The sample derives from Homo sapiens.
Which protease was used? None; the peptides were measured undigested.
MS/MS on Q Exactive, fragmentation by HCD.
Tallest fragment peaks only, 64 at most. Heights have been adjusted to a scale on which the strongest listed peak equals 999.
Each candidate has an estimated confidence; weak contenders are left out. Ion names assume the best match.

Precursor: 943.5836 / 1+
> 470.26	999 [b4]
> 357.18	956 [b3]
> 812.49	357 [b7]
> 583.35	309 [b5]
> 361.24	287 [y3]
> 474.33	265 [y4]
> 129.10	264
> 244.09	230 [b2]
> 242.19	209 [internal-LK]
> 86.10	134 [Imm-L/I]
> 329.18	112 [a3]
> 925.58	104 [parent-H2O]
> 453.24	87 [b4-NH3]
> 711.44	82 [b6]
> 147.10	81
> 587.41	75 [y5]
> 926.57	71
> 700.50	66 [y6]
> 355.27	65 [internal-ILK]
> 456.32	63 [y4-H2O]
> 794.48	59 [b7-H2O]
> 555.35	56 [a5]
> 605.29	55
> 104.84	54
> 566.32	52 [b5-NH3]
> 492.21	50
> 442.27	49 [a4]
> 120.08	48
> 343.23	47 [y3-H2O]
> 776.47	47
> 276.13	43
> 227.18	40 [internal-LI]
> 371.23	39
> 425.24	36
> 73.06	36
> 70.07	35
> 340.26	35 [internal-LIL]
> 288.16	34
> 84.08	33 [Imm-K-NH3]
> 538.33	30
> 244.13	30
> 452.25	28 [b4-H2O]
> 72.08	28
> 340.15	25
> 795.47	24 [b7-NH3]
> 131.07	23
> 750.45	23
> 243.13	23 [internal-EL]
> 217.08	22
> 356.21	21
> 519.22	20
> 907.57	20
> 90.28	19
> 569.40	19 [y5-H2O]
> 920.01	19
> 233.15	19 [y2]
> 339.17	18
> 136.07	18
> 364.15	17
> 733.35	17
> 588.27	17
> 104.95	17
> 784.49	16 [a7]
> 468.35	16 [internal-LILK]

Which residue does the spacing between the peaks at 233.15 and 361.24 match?
Subtraction gives 128.09, which matches the residue mass of lysine (K) (128.09).

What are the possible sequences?
NELILKTL (confidence 99%)

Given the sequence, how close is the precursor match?
Against the calculated m/z of 943.5823, the error is +1.4 ppm.

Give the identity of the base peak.
The ion b4 accounts for m/z 470.26: the first 4 residues (NELI), charge 1+.

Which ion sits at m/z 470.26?
The peak at m/z 470.26 is assigned to b4, which represents the first 4 residues (NELI), charge 1+.

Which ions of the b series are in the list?
b2, b3, b4, b5, b6 and b7.